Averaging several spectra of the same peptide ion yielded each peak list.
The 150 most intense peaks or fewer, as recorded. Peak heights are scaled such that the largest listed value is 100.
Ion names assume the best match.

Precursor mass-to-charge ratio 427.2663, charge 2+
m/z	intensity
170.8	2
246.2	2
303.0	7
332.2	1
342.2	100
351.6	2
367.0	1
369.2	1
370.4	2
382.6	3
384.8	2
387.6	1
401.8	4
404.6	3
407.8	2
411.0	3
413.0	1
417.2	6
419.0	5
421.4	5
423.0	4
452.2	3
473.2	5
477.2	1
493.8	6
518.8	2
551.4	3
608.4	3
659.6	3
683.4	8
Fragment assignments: 246.2 [y2 +AR], 303.0 [y3 +G], 473.2 [y5 +AV], 683.4 [y7 +PL], 342.2 [y7++], 452.2 [b5], 551.4 [b6 +V], 608.4 [b7 +G]
Best hit: VAPLAVGAR (prob. 99%)
PTMs: none; Intensity explained: 67%

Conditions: Source organism: Danio rerio. Fragmentation technique: CID. Fragment tolerance: 0.5 m/z.